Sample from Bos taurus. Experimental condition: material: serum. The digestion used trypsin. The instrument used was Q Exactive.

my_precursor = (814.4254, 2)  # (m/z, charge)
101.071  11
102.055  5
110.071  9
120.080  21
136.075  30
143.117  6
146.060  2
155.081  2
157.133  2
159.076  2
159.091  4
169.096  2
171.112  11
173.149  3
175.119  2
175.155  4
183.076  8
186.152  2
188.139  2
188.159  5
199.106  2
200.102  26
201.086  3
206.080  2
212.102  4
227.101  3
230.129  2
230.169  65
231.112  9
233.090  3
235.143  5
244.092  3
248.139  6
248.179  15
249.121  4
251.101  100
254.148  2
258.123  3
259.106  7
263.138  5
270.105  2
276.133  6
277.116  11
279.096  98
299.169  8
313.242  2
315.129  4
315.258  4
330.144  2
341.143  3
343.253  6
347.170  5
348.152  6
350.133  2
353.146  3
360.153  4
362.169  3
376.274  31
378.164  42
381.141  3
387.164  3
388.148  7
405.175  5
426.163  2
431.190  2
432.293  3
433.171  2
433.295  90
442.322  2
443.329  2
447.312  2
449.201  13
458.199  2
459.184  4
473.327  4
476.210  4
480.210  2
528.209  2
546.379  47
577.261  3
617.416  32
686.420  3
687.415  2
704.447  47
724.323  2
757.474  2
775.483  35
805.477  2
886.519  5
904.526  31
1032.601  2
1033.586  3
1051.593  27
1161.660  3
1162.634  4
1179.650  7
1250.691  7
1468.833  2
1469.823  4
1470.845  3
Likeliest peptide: DYVAQFEASALGK[+229.1629]
Estimated confidence: 99%
Modified residues: a TMT 6/10/11-plex tag on K13; Molecular formula: C71[13C]4H115N16[15N]O23; Theoretical neutral mass: 1626.8456 Da; Precursor mass error: -5.8 ppm; Matched intensity: 84%; Bond coverage: 11 of 12; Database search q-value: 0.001; Protein match: Apolipoprotein A-I (APOA1, P15497); Location: 51-63
Annotation:
101.07,Imm-Q
102.06,Imm-E
120.08,Imm-F
136.08,Imm-Y
143.12,int VA-CO
159.08,int AS
171.11,int VA
183.08,int EA-H2O
200.10,int AQ
201.09,int EA
230.17,whole tag
235.14,int YV-CO
248.14,int QF-CO
249.12,int FE-CO
251.10,a2
259.11,int FE-H2O
263.14,int YV
276.13,int QF
277.12,int FE
279.10,b2
299.17,int VAQ
330.14,int FEA-H2O
347.17,int AQF
348.15,int FEA
360.15,b3-H2O
376.27,y1
378.16,b3
387.16,int QFE-H2O
405.18,int QFE
431.19,b4-H2O
433.30,y2
449.20,b4
476.21,int AQFE
546.38,y3
577.26,b5
617.42,y4
687.42,y5-NH3
704.45,y5
724.32,b6
757.47,y6-H2O
775.48,y6
886.52,y7-H2O
904.53,y7
1033.59,y8-H2O
1051.59,y8
1162.63,y9-NH3
1179.65,y9
1250.69,y10